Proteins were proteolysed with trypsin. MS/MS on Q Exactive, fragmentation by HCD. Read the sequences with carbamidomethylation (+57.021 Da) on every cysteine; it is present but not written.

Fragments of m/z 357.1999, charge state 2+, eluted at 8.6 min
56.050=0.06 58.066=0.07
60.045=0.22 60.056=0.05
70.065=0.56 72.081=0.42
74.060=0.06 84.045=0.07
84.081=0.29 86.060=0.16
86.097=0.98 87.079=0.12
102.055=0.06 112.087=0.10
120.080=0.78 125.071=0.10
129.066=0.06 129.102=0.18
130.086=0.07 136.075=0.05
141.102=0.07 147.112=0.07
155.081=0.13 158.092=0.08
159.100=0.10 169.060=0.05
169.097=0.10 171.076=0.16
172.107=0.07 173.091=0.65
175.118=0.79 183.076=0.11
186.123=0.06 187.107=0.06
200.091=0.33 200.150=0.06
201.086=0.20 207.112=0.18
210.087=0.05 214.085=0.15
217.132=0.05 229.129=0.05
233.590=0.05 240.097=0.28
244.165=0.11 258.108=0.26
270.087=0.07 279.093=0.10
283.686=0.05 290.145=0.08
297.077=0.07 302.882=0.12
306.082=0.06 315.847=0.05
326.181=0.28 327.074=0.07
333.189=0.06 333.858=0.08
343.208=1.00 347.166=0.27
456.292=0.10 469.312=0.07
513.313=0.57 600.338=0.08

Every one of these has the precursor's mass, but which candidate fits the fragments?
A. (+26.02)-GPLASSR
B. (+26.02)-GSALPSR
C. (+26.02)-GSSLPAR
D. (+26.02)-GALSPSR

C, (+26.02)-GSSLPAR.

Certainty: good, 85%
Ion assignments: a1 = 56.05, immonium S = 60.05, immonium P = 70.07, b1 = 84.05, immonium L/I = 86.10, immonium R-NH3 = 112.09, y1-NH3 = 158.09, b2 = 171.08, y1 = 175.12, y2-NH3 = 229.13, b3-H2O = 240.10, b3 = 258.11, y3-NH3 = 326.18, y3 = 343.21, y4 = 456.29